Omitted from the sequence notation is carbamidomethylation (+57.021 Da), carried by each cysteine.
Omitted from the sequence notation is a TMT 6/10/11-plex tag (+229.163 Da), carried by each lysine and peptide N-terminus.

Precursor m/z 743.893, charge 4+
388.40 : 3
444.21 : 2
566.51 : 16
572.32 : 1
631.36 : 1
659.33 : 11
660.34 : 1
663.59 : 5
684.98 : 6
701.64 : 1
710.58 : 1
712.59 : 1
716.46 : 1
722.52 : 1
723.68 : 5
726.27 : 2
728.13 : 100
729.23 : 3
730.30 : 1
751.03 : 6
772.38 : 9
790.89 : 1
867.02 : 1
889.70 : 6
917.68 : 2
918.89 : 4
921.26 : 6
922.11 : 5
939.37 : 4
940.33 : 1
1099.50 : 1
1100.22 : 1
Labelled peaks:
ion	m/z
y4²⁺	388.40
y7²⁺	566.51
y14³⁺	684.98
y16³⁺	772.38
b4	659.33
b4 M+1	660.34
First choice: LNSDFDRYLLLM(ox)DLQDRNEK 90%
Elemental formula: C124[13C]8H212N32[15N]2O41S | Intensity explained: 22% | Backbone bonds with an ion: 4 of 19 | Protein: NADP-dependent malic enzyme (Me1, P06801) | Species: Mus musculus | Observed mass: 2971.543 Da

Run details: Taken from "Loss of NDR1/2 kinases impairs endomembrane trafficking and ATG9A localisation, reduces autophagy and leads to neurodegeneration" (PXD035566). The sample was sourced from Mus musculus. Recorded for this sample: strain: C57BL/6J background; material: hippocampus; time: postnatal day 20; extract: total proteome (phospho-enrichment flow-through), high-pH reversed-phase fraction; tmt mix: 5 control and 5 Ndr1/2 double knockout hippocampi; fraction: high-pH fraction 4. Protein digestion was performed with trypsin. Spectra from Orbitrap Eclipse, fragmentation method CID. Fragment m/z values are accurate only to about 0.5.